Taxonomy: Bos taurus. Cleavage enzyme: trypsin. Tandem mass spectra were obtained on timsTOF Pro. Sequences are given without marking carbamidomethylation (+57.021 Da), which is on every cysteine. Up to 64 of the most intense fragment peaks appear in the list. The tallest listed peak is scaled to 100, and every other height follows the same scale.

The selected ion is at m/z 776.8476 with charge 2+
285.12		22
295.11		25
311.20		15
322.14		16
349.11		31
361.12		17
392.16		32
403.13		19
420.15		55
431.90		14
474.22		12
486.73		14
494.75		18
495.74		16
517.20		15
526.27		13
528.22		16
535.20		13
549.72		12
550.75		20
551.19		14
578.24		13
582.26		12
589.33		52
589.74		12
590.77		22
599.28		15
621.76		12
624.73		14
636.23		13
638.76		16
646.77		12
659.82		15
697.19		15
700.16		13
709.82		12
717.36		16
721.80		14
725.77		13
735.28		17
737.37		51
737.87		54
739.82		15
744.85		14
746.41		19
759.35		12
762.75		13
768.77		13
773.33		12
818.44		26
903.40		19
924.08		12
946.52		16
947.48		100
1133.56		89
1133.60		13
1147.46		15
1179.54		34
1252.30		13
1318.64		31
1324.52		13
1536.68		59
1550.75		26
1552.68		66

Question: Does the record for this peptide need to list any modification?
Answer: Yes, it bears oxidation on M2.

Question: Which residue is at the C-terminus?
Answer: The residue is arginine (R).

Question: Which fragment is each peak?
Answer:
b3: 349.11
a4: 392.16
b4-NH3: 403.13
b4: 420.15
y5: 589.33
y11++: 659.82
b6: 735.28
y7: 818.44
y8: 947.48
y9: 1133.56
y11: 1318.64

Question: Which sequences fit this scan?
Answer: {"SM(ox)NAWETQTEALR": "90%"}

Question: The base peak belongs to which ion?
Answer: Assignment for m/z 947.48: y8, i.e. the last 8 residues (ETQTEALR), charge 1+.

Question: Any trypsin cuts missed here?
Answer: No missed sites.

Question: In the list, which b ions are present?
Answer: b3, b4 and b6.